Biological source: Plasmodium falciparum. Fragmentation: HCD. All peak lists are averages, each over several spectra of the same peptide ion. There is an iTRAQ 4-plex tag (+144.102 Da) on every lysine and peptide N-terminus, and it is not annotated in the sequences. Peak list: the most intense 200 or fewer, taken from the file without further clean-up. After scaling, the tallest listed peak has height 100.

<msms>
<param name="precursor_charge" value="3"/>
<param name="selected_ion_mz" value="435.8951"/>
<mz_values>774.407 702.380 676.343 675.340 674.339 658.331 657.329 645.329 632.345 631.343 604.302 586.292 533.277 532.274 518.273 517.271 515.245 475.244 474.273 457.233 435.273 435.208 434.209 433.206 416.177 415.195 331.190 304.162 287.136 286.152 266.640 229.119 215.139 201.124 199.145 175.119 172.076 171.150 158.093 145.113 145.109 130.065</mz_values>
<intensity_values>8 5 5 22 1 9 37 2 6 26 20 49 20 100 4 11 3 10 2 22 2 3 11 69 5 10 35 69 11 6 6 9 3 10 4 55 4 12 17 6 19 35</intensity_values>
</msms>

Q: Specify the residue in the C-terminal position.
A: R (arginine).

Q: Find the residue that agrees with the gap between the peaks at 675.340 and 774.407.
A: The match is valine (V): gap 99.067, residue mass 99.068.

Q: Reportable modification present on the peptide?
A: No reportable modification.

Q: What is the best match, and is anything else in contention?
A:
- WWSAVVEER - 99%

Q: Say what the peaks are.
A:
532.27 y4
433.21 y3
304.16 y2
175.12 y1
586.29 b3-H2O
657.33 b4-H2O
331.19 b1
631.34 y5
675.34 b4
457.23 internal-VVEE
533.28 y4 isotope
604.30 b3
145.11 whole tag
158.09 y1-NH3
171.15 internal-VV-CO
517.27 b2
434.21 y3 isotope
287.14 y2-NH3
415.20 y3-H2O
201.12 internal-VE-CO
658.33 b4-H2O isotope
229.12 internal-VE
774.41 b5
266.64 y4^2
286.15 y2-H2O
632.35 y5 isotope
676.34 b4 isotope
416.18 y3-NH3
702.38 y6
199.15 internal-VV
518.27 b2 isotope
515.25 y4-NH3
435.21 y3 2nd isotope

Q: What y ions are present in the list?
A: y1, y2, y3, y4, y5 and y6.

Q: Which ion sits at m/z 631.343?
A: The m/z 631.343 peak is y5, meaning the last 5 residues (VVEER), charge 1+.

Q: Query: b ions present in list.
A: b1, b2, b3, b4 and b5.